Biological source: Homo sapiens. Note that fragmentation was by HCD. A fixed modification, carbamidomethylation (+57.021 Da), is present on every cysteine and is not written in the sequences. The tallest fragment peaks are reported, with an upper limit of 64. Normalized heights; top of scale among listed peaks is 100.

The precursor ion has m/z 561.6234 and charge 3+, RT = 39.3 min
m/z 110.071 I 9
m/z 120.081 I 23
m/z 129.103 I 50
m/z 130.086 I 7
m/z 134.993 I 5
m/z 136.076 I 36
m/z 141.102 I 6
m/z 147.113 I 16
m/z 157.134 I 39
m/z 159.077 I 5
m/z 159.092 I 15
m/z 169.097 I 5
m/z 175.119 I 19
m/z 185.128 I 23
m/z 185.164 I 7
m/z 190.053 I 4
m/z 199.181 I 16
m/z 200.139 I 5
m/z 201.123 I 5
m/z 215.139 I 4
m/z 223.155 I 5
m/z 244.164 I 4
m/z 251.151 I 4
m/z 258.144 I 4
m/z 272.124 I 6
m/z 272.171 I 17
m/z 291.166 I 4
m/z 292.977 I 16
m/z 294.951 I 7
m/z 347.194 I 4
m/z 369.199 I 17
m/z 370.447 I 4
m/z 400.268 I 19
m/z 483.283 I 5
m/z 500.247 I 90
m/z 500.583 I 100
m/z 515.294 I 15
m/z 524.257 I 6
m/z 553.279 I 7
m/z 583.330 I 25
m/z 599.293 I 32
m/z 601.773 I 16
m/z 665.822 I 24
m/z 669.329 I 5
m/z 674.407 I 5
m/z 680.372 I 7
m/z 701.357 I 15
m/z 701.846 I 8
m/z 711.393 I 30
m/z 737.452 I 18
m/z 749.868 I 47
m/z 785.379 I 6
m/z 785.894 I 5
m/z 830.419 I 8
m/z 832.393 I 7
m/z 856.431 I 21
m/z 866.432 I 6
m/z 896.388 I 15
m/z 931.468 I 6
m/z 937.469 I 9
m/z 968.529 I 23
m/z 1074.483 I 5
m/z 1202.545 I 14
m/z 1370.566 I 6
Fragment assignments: 175.119 -> y(1) +R, 272.171 -> y(2) +P, 400.268 -> y(3) +K, 515.294 -> y(4) +D, 830.419 -> y(6) +EW, 1074.483 -> y(8) +ED, 1202.545 -> y(9) +Q, 601.773 -> y(9)^2, 665.822 -> y(10)^2 +K, 749.868 -> y(12)^2 +PA, 500.247 -> y(12)^3, 785.379 -> y(13)^2 +A, 185.128 -> b(2) +LA, 157.134 -> a(2), 159.092 -> immonium W, 500.583 -> y(12)^3 13C
Best match: LAPAKQEDEWDKPR (confidence 99%)
Modifications: none; Elemental formula: C74H115N21O24; Calculated mass: 1681.8424 Da; Cleavages seen: 10 of 13; Species: Homo sapiens; Observed mass: 1681.848 Da